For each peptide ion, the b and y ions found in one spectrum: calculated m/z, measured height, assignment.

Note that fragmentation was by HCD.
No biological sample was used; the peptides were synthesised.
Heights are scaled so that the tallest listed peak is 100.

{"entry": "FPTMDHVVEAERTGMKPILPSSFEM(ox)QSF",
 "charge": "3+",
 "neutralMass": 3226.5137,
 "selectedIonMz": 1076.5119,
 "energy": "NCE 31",
 "x": [1077.048,915.437,828.371,1075.440,729.302,592.244,245.128,166.086,381.177,963.964,1020.506,1056.482,346.176,851.390,927.439,528.212,1286.140],
 "relInt": [100,35,33,30,28,24,23,22,16,14,14,14,13,13,10,9,8],
 "label": ["b19(2+)","b16(2+)","b7","y9","b6","b5","b2","y1","y3","b17(2+)","b18(2+)","b9","b3","b15(2+)","b8","y4","b23(2+)"]}

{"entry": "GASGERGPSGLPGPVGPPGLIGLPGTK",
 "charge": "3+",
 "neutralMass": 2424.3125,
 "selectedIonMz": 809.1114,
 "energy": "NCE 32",
 "x": [969.475,525.321,402.235,728.930,1049.635,1106.657,952.583,1123.549,1376.692,572.340,651.893,856.391,476.795,1319.670,685.424,562.278,688.849,855.530,610.805,1359.799,680.403,660.339,1456.852,1205.725,1302.778,533.767,147.113,798.508,305.182,799.369,558.263,248.160,515.319,485.241,870.955,814.413,737.376,1012.550,615.284,1066.528],
 "relInt": [100,64,63,53,50,41,31,30,20,18,15,13,11,11,11,10,8,8,7,5,5,5,4,4,4,4,3,3,3,3,3,3,3,2,2,2,1,1,1,1],
 "label": ["b11","y11(2+)","y4","y16(2+)","y11","y12","y10","b13","b16","y6","y14(2+)","b10","y10(2+)","b15","y7","b13(2+)","b16(2+)","y9","b14(2+)","y15","y15(2+)","b15(2+)","y16","y13","y14","b12(2+)","y1","y8","y3","b9","b6","y2","y5","b11(2+)","b20(2+)","b19(2+)","b17(2+)","b23(2+)","b7","b12"]}

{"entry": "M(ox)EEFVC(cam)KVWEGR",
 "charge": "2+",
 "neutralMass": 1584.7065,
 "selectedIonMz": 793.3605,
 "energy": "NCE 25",
 "x": [934.456,406.128,547.262,655.322,232.140,1033.525,646.331,1180.593,277.085,1354.581,553.196,1039.459,774.426,361.183,1309.636,652.265,175.119,590.800],
 "relInt": [100,84,83,80,68,56,53,51,42,38,37,35,28,28,26,26,18,17],
 "label": ["y7","b3","y4","y10(2+)","y2","y8","y5","y9","b2","b10","b4","b8","y6","y3","y10","b5","y1","y9(2+)"]}

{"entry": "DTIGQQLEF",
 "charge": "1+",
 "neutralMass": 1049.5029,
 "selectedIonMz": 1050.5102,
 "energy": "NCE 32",
 "x": [643.305,387.187,515.246,217.082,330.166,756.389,536.271,721.352,295.129,166.086,408.213,834.436],
 "relInt": [100,71,71,65,64,36,21,13,13,12,6,4],
 "label": ["b6","b4","b5","b2","b3","b7","y4","y6","y2","y1","y3","y7"]}

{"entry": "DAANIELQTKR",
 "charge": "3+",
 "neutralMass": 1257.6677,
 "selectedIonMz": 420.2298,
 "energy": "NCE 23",
 "x": [536.809,501.291,187.071,444.269,387.727,774.447,645.404,258.108,323.206,572.328,532.320,404.262,887.531,175.119,372.151,485.235,303.214,266.664],
 "relInt": [100,39,24,19,10,10,6,5,4,4,4,3,2,2,2,1,1,1],
 "label": ["y9(2+)","y8(2+)","b2","y7(2+)","y6(2+)","y6","y5","b3","y5(2+)","y10(2+)","y4","y3","y7","y1","b4","b5","y2","y4(2+)"]}

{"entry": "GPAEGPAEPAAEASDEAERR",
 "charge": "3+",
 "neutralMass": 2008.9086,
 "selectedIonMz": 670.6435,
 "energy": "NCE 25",
 "x": [828.385,799.874,892.906,928.424,355.161,226.119,651.308,155.081,412.183,715.829,751.348,709.315,660.342,175.119,330.675,166.114,933.438,467.223],
 "relInt": [100,65,33,23,23,19,16,15,12,5,4,2,2,2,1,1,1,1],
 "label": ["y16(2+)","y15(2+)","y17(2+)","y18(2+)","b4","b3","y12(2+)","b2","b5","y13(2+)","y14(2+)","b8","y5","y1","y5(2+)","y2(2+)","y8","y8(2+)"]}

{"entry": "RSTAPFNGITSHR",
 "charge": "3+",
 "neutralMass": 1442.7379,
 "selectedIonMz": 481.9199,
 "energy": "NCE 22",
 "x": [500.258,416.209,831.411,472.751,660.346,670.363,257.143,392.707,784.406,175.119,399.210,613.342,514.767,250.632,387.698,523.275,335.685,307.174,550.286,312.178,774.389,944.495,330.677,635.320],
 "relInt": [100,59,36,35,29,27,18,17,14,13,12,12,10,10,10,10,9,7,7,5,5,4,4,3],
 "label": ["y4","b8(2+)","b8","b9(2+)","b6","y6","b5(2+)","y7(2+)","y7","y1","y3","y5","y9(2+)","y4(2+)","b7(2+)","b10(2+)","y6(2+)","y5(2+)","y10(2+)","y2","b7","b9","b6(2+)","b12(2+)"]}